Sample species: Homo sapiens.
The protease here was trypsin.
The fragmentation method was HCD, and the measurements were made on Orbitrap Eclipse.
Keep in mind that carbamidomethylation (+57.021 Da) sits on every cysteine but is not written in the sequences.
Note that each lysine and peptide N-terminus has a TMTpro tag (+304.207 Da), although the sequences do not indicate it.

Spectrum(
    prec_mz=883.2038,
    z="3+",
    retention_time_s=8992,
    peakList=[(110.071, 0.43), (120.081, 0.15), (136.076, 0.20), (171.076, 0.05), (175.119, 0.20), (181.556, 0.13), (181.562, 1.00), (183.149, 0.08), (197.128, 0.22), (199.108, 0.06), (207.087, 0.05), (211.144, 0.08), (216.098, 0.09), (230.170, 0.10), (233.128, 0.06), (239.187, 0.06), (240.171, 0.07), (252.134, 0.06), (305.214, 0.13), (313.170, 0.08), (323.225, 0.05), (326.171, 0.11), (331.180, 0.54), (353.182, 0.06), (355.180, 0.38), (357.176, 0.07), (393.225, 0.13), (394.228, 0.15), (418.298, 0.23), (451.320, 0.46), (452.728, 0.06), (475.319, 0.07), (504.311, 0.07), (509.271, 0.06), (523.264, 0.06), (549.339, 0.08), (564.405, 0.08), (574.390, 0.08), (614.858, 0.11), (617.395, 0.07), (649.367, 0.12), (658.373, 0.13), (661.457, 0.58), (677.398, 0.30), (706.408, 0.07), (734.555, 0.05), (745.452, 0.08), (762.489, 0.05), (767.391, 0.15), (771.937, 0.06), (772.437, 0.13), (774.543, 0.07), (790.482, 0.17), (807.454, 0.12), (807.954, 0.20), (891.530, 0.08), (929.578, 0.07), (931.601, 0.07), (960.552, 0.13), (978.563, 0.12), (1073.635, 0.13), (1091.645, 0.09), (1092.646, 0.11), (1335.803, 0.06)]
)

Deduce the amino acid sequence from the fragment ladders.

Neutral mass 2646.590 Da (precursor m/z 883.2038, 3+).

y series read C-terminus first; origin at water plus a proton (19.018):
y1 451.320: +432.302 = K(+304.21)
y2 564.405: +113.085 = L/I
y3 661.457: +97.052 = P
y4 774.543: +113.086 = L/I
From the end of the y ladder to the whole peptide (MH+): 1873.05 = a gap, not read here

b series | from N-terminus | start H+ (1.007):
b1 418.298: +417.291 = L/I with the terminal +304.21
b2 549.339: +131.041 = M
b3 677.398: +128.059 = Q
b4 790.482: +113.084 = L/I
b5 891.530: +101.048 = T
b6 978.563: +87.033 = S
b7 1091.645: +113.082 = L/I

Across the two ladders, b 1091.645 to the complement of y 774.543: 782.42 = a gap, not read here

These singly charged ions give only part of the sequence: LMQLTSL(782.42 Da)LPLK. L stands for leucine or isoleucine, which have the same mass.

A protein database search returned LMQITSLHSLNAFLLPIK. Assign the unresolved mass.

The gap of 782.42 is HSLNAFL, calculated 782.408.
Whole peptide: calculated 2646.579 Da, measured 2646.590.

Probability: 99%
Peak identities: 110.071: imm H, 120.081: imm F, 183.149: int LP-CO, 211.144: int LP, 305.214: tag ion, 418.298: b1, 451.320: y1, 549.339: b2, 564.405: y2, 614.858: b8++, 649.367: b9-H2O++, 658.373: b9++, 661.457: y3, 677.398: b3, 706.408: b10-NH3++, 762.489: a4, 771.937: b11++, 774.543: y4, 790.482: b4, 807.454: b12++, 807.954: b12++ isotope, 891.530: b5, 960.552: b6-H2O, 978.563: b6, 1073.635: b7-H2O, 1091.645: b7, 1092.646: b7 isotope